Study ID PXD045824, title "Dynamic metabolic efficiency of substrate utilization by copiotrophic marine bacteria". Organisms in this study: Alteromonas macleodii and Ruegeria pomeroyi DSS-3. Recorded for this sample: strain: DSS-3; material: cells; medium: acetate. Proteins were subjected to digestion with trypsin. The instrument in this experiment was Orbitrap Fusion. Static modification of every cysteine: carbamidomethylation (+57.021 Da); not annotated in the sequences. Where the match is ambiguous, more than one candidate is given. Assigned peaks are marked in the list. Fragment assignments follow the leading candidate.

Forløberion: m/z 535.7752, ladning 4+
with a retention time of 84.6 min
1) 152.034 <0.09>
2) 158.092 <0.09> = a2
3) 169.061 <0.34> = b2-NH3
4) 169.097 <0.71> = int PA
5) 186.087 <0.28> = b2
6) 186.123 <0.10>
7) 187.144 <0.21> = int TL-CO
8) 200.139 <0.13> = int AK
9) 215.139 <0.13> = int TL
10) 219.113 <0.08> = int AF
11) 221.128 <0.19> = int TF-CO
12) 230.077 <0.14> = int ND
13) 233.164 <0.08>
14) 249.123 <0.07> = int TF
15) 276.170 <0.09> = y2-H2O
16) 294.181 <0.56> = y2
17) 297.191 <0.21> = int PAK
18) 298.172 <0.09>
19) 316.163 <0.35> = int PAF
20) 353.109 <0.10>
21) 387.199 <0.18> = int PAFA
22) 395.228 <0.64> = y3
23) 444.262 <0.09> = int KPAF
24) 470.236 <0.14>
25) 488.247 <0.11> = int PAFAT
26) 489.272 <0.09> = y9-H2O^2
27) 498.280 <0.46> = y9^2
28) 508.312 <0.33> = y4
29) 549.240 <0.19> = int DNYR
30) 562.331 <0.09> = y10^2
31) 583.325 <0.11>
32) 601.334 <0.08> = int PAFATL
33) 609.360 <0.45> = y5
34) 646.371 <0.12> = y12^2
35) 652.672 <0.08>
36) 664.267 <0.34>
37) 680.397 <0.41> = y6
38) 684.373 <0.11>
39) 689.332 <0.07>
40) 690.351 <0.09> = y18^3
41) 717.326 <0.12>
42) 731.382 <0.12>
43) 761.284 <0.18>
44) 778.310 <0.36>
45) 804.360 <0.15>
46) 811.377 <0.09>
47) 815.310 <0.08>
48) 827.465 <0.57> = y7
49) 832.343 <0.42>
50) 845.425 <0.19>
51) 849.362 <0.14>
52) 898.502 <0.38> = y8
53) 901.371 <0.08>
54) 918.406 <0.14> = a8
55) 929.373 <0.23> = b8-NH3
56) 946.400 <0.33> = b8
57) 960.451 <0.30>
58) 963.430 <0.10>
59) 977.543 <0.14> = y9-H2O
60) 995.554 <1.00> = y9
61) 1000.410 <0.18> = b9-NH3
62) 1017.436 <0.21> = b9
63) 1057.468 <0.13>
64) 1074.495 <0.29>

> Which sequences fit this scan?
1) ANDNYRDPAKPAFATLTFK (almost certain, 99%)

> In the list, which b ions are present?
b2, b8 and b9.

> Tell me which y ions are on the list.
y2, y3, y4, y5, y6, y7, y8, y9, y10, y12 and y18.

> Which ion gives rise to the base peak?
For m/z 995.554, the assignment is y9: the last 9 residues (PAFATLTFK), charge 1+.